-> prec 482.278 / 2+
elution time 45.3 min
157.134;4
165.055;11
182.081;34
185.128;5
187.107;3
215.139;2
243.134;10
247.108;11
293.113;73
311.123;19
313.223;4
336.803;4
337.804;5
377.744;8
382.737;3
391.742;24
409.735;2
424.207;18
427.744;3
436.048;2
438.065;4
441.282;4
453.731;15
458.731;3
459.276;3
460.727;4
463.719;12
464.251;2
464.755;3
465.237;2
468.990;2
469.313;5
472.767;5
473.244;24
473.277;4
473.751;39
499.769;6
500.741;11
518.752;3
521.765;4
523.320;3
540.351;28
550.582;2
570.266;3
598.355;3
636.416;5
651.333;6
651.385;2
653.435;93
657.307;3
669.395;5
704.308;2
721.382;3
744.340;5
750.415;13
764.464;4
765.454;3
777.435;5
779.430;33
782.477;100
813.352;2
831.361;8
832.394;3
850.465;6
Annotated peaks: y1 at 182.08, y2 at 311.12, y3 at 424.21, y5 at 651.33, y6 at 779.43, y7 at 850.47, b2 at 185.13, b3 at 313.22, b4 at 441.28, b5 at 540.35, b6 at 653.44, b7 at 782.48, b7++ at 391.74, y2-H2O at 293.11, b5-NH3 at 523.32, b7-H2O at 764.46, b7-NH3 at 765.45, b7-H2O++ at 382.74, a2 at 157.13, precursor-H2O++ at 473.28, internal-IE-CO at 215.14, internal-IE at 243.13, internal-KQVI at 469.31
Possible peptides:
* LAKQVIEY	near certain
Elemental formula: C45H74N10O13
Intensity explained: 66%
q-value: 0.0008
Source protein: 26S proteasome non-ATPase regulatory subunit 8 (PSMD8, P48556)
Position in protein: 335-342
Protein's organism: Homo sapiens

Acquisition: The sample under study is from Homo sapiens. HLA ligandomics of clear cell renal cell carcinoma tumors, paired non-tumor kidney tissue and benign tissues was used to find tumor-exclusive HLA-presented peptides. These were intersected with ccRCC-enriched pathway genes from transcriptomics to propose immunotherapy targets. The sample: material: tumor tissue; clinical group: clear cell renal cell carcinoma; extract: HLA class I peptides (W6/32 immunoprecipitation). Protease digestion: not performed. For these measurements the instrument was LTQ Orbitrap and fragmentation was done by CID.